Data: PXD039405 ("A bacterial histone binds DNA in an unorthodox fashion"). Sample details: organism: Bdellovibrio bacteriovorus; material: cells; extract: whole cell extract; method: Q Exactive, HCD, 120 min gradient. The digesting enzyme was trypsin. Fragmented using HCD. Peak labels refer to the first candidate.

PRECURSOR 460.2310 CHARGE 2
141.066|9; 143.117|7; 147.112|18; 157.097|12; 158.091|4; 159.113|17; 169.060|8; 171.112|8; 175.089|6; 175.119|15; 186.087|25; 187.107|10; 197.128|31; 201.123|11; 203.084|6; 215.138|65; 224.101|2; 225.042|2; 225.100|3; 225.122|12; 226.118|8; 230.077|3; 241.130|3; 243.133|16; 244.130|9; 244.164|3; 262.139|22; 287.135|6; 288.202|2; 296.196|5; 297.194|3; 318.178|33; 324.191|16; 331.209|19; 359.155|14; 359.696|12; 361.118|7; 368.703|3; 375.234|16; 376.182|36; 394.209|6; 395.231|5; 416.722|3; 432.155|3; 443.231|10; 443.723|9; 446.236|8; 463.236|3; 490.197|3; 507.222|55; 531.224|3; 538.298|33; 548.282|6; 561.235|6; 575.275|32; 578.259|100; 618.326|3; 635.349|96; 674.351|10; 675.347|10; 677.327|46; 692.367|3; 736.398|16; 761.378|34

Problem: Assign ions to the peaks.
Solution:
y1	147.112
y2	262.139
y3	376.182
y4	507.222
y5	578.259
y6	677.327
b2	243.133
y2-H2O	244.130
y3-NH3	359.155
y4-NH3	490.197
y5-NH3	561.235
b2-H2O	225.122
b3-H2O	324.191
b4-H2O	395.231
a2	215.138
internal VA-CO	143.117
internal VA	171.112
internal AM-CO	175.089
internal AM	203.084
internal ND	230.077
internal MND	361.118
internal AMND	432.155

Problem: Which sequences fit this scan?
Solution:
1. ELVAMNDK	0.99
Another precursor seems to contribute: GVSVEDVGR, 2+, precursor 459.24. Ions: b2 157.097, y1 175.119, y3 331.209, y4 446.236, y5 575.275, y7 761.378